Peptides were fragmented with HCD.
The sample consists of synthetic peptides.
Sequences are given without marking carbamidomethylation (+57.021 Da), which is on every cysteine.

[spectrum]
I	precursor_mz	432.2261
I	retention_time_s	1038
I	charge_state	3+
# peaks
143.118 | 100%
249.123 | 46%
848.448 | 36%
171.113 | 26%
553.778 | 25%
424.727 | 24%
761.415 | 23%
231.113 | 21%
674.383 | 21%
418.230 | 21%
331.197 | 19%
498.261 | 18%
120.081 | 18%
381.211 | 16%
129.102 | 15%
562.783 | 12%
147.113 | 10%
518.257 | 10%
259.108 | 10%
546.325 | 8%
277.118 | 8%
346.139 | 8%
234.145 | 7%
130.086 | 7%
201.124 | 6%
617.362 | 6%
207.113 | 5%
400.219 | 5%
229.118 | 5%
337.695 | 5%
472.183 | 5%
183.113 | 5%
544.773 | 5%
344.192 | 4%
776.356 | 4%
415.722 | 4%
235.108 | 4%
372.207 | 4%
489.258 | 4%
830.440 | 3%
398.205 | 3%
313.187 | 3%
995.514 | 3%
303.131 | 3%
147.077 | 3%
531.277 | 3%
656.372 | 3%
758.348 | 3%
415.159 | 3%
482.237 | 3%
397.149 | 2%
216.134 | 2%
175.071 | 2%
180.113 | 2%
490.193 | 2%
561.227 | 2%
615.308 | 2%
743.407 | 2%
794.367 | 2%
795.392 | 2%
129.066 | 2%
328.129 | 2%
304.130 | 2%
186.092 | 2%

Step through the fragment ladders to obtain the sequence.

Precursor neutral mass is 1293.656 Da (m/z 432.2261, charge state 3+).

y ions read from the C-terminal end; the starting point is water plus a proton (19.018):
y1 147.113: +128.095 = K
y2 234.145: +87.032 = S
y3 331.197: +97.052 = P
y4 418.230: +87.033 = S
y5 546.325: +128.095 = K
y6 617.362: +71.037 = A
y7 674.383: +57.021 = G
y8 761.415: +87.032 = S
y9 848.448: +87.033 = S
y10 995.514: +147.066 = F
Step from the last y ion to MH+: 299.15 = a gap consistent with L/I + W

Combined: [299.15]FSSGAKSPSK. These steps give only the mass of each gap.

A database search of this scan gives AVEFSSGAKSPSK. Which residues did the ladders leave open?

299.15 = AVE (calculated 299.148)
Calculated mass 1293.656 Da; observed 1293.656 Da.

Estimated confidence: 0.99
Peak assignments: {"a2+": 143.118, "int(EF-CO)": 249.123, "y9+": 848.448, "b2+": 171.113, "y11-H2O++": 553.778, "y9++": 424.727, "y8+": 761.415, "y7+": 674.383, "y4+": 418.230, "y3+": 331.197, "y10++": 498.261, "imm(F)": 120.081, "y8++": 381.211, "y1-H2O+": 129.102, "y11++": 562.783, "y1+": 147.113, "int(EF-H2O)": 259.108, "y5+": 546.325, "int(EF)": 277.118, "y2+": 234.145, "y1-NH3+": 130.086, "int(VE-CO)": 201.124, "y6+": 617.362, "int(FS-CO)": 207.113, "y4-H2O+": 400.219, "int(VE)": 229.118, "y7++": 337.695, "int(SGAK)": 344.192, "y9-H2O++": 415.722, "int(FS)": 235.108, "y8-H2O++": 372.207, "y10-H2O++": 489.258, "y9-H2O+": 830.440, "y3-H2O+": 313.187, "y10+": 995.514, "int(SSGA)": 303.131, "int(SS-CO)": 147.077, "y7-H2O+": 656.372, "y2-H2O+": 216.134, "int(SS)": 175.071, "y8-H2O+": 743.407, "int(GA)": 129.066}